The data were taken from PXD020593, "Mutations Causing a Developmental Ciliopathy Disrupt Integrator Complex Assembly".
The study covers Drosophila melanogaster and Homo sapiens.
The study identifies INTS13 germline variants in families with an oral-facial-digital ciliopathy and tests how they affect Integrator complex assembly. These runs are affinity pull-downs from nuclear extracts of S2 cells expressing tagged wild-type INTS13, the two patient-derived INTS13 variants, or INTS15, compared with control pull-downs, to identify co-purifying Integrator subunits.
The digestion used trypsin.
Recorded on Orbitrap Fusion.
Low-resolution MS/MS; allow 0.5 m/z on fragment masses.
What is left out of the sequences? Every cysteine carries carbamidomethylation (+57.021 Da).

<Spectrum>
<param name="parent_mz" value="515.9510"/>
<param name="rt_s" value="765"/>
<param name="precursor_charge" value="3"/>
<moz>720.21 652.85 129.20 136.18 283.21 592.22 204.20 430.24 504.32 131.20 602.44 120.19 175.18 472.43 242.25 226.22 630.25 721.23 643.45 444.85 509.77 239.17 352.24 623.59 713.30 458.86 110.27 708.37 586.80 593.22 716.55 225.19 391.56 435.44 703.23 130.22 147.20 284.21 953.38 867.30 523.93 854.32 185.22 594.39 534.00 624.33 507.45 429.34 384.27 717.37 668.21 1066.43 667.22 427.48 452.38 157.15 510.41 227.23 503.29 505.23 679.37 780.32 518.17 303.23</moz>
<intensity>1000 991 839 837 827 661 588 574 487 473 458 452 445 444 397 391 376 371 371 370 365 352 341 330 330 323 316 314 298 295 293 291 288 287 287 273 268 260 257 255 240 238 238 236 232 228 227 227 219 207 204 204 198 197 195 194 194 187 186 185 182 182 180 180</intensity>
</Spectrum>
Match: LQTHLVSHISPEGK
Chance of being right: 99%
Formula: C68H112N20O21
Mass error: +0.1 ppm
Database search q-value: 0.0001
Taxon: Drosophila melanogaster
Neutral mass: 1544.831 Da
Residues the ladder does not order: L1-Q2, I9-S10, P11-E12
Peak assignments: 147.20 y1 | 204.20 y2 | 430.24 y4 | 630.25 y6 | 384.27 y7++ | 854.32 y8 | 953.38 y9 | 1066.43 y10 | 534.00 y10++ | 602.44 y11++ | 652.85 y12++ | 242.25 b2 | 458.86 b8++ | 129.20 y1-H2O | 225.19 b2-NH3 | 452.38 a4 | 110.27 Imm-H